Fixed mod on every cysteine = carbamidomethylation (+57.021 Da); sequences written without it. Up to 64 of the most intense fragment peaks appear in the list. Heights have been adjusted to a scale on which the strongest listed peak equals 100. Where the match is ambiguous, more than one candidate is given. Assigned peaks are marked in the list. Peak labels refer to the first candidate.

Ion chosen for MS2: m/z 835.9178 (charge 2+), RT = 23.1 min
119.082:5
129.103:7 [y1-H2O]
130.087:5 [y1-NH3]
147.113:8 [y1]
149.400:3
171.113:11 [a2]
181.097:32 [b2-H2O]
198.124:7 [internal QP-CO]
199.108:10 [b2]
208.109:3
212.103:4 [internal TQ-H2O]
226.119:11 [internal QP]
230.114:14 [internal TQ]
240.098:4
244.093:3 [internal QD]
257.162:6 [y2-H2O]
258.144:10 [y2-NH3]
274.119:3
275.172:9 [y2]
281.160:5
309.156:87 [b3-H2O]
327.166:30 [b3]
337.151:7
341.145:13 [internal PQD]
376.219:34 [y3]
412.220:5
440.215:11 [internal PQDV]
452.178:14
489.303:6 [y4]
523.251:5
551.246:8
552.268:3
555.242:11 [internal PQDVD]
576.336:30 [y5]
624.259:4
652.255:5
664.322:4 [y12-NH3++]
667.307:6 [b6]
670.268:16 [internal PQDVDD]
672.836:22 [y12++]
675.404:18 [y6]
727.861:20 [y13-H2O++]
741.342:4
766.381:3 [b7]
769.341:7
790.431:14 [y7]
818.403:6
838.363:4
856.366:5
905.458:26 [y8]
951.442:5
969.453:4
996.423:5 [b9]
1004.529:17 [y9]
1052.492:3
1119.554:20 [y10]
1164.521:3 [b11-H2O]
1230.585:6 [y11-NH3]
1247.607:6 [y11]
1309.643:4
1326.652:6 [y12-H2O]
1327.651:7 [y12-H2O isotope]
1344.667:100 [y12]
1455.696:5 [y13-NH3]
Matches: {"PTQPQDVDDVSITQK": 0.99}
Molecular formula: C70H115N19O28 | Intensity explained: 85% | Bonds covered: 13 of 14 | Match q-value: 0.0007 | Cleavage: one end was not made by the enzyme | Order taken from the database: P1-T2

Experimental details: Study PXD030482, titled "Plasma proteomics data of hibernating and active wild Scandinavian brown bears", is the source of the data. Taxonomy: Ursus arctos arctos. Peptides were produced with trypsin as the protease. Measured on Q Exactive HF (HCD).